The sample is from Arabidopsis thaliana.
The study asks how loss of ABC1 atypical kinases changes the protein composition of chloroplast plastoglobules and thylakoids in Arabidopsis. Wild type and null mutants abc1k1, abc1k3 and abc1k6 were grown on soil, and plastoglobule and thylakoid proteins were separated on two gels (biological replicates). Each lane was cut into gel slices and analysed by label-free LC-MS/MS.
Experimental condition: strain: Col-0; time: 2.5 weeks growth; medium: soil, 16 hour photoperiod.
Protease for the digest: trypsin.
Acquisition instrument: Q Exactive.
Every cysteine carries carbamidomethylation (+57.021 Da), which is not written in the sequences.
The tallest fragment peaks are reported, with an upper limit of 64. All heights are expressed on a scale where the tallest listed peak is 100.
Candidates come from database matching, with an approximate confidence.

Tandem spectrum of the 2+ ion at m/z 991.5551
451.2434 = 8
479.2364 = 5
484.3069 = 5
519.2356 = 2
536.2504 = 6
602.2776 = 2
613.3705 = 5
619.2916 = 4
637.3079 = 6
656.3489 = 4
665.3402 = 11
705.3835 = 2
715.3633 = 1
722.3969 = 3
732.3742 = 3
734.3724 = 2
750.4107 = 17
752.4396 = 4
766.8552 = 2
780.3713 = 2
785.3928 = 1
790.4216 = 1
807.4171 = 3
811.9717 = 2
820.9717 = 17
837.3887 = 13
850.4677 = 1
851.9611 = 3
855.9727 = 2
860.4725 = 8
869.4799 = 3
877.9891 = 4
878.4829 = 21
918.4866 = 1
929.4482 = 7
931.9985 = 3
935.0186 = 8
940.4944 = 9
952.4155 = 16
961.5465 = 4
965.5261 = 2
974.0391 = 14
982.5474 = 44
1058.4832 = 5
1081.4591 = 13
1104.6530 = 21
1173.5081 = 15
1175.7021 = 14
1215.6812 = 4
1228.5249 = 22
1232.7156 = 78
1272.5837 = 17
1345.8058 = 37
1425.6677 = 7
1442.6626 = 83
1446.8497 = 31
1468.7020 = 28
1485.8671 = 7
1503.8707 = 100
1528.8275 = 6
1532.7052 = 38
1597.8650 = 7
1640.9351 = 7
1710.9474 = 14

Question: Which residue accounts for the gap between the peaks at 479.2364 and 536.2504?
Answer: The spacing of 57.0140 matches glycine (G), whose residue mass is 57.0215.

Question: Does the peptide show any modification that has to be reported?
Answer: No, none.

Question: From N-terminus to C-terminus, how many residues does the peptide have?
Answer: Residues: 18.

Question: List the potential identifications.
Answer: LNNHGTLGALLQHEVLPR
Probability: 99%

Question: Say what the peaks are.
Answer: a4 = 451.24, b4 = 479.24, b5-NH3 = 519.24, b5 = 536.25, y5 = 613.37, b6-H2O = 619.29, b6 = 637.31, b7-H2O = 732.37, y14++ = 752.44, b15-H2O++ = 790.42, b8 = 807.42, y15-H2O++ = 811.97, y15++ = 820.97, b16++ = 855.97, y7-H2O = 860.47, y16-NH3++ = 869.48, y16++ = 877.99, y7 = 878.48, y17++ = 935.02, precursor-H2O++ = 982.55, y9 = 1104.65, y10 = 1175.70, y11-NH3 = 1215.68, y11 = 1232.72, y12 = 1345.81, y13 = 1446.85, y14-H2O = 1485.87, y14 = 1503.87, b15 = 1597.87, y15 = 1640.94, b16 = 1710.95

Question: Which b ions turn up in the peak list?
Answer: b4, b5, b6, b8, b15 and b16.

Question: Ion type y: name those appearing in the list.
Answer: y5, y7, y9, y10, y11, y12, y13, y14, y15, y16 and y17.

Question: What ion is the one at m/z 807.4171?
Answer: The annotation at m/z 807.4171 is b8, which stands for the first 8 residues (LNNHGTLG), charge 1+.